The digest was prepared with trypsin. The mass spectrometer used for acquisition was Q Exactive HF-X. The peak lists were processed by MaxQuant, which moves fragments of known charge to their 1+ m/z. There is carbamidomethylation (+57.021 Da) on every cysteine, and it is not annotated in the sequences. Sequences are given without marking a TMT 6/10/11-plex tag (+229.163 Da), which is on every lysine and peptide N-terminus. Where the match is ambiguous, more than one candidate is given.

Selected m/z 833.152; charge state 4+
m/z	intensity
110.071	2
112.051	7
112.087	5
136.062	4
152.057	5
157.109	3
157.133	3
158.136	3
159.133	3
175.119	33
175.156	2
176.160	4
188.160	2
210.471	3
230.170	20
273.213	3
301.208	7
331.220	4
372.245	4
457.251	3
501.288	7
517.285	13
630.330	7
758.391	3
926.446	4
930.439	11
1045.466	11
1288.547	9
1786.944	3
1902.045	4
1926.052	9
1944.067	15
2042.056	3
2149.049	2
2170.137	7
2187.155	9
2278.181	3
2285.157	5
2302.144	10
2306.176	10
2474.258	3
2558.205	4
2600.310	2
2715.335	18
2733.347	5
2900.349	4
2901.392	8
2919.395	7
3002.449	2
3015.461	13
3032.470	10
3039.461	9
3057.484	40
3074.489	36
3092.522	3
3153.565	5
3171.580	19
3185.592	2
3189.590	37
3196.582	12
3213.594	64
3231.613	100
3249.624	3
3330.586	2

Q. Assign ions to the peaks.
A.
3057.484	b23-H3PO4
175.119	y1
230.170	tag ion
2715.335	b20-H3PO4
1944.067	y14-H3PO4
517.285	y4
930.439	b7
1045.466	b8
2306.176	b15
1288.547	b10
2187.155	y16-H3PO4
2901.392	b22-H3PO4
501.288	b3
630.330	b4
301.208	b1
112.087	imm R-NH3
372.245	b2
331.220	y2
926.446	y9-H3PO4
2278.181	a15
2474.258	b17
758.391	b5
157.109	y1-H2O
273.213	a1
2042.056	y14
2600.310	b19-H3PO4

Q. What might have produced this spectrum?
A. AAEEQGDDQDSEKSKPAGS[Phospho]DGERR
Confidence: probable, 90%
Other contenders: AAEEQGDDQDS[Phospho]EKSKPAGSDGERR (unlikely, 5%); AAEEQGDDQDSEKS[Phospho]KPAGSDGERR (unlikely, 5%)
Same sequence; the site is what is uncertain.

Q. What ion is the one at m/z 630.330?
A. Ion b4 is the peak at m/z 630.330: the first 4 residues (AAEE), charge 1+.

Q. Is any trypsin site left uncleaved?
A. Missed sites: 2, after K13 and R23.

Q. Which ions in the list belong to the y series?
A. y1, y2, y4 and y14.